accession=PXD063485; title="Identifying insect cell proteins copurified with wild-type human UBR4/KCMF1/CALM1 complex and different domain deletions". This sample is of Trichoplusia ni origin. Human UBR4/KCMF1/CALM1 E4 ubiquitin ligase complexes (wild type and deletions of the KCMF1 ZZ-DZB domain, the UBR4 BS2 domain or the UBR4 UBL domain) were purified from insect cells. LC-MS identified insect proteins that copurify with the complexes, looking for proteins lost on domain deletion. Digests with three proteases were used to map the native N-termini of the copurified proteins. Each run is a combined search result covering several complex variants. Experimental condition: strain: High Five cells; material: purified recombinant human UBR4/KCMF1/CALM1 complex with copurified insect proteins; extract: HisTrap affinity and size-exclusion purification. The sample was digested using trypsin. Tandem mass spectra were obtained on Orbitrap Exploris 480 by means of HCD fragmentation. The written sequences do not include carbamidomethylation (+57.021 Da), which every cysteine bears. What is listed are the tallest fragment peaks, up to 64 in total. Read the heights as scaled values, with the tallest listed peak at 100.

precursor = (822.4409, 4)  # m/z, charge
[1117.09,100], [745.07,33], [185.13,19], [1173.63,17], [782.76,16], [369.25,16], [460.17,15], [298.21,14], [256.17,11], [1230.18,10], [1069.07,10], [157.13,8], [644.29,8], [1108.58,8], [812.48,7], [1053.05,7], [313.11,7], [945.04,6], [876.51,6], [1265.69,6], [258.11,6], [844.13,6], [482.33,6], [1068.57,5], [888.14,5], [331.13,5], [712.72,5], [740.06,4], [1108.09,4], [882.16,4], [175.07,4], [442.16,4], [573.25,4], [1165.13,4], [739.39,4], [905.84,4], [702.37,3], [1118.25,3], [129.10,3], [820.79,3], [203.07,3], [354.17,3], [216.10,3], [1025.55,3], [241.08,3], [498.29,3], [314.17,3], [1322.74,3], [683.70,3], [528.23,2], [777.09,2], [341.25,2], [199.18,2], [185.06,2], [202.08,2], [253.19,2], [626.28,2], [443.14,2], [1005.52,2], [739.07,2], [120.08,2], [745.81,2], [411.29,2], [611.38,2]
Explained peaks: y18²⁺ = 1117.09 | y18³⁺ = 745.07 | internal-LA = 185.13 | y19²⁺ = 1173.63 | y19³⁺ = 782.76 | internal-LAIA = 369.25 | b4 = 460.17 | internal-LAI = 298.21 | internal-AIA = 256.17 | y20²⁺ = 1230.18 | y17²⁺ isotope = 1069.07 | internal-LA-CO = 157.13 | b6 = 644.29 | y18-NH3²⁺ = 1108.58 | y13²⁺ = 812.48 | b3-H2O = 313.11 | y15²⁺ = 945.04 | y14²⁺ = 876.51 | y21²⁺ = 1265.69 | internal-QE = 258.11 | y21³⁺ = 844.13 | y17²⁺ = 1068.57 | b3 = 331.13 | y17³⁺ = 712.72 | y18-H2O²⁺ = 1108.09 | a2 = 175.07 | b4-H2O = 442.16 | b5 = 573.25 | y19-NH3²⁺ = 1165.13 | y1-H2O = 129.10 | b2 = 203.07 | internal-SQ = 216.10 | internal-ELA = 314.17 | y16³⁺ = 683.70 | b2-H2O = 185.06 | b6-H2O = 626.28 | b4-NH3 = 443.14 | internal-IAIL = 411.29
Leading candidate: DSQELAIAILPSCHQPLVWALERRAWVK
Estimated confidence: very high
Other contenders: none close
Mods: only the fixed ones; Precursor error: -3.0 ppm; Matched intensity: 83%; Bonds covered: 14 of 27; Protein: EIF-2-alpha kinase activator GCN1 (LOC113504678, A0A7E5WRW0); Position in protein: 656-683; Taxon: Trichoplusia ni; Neutral mass: 3285.734 Da; Order not fixed by the main ion series: D1-S2, P16-K28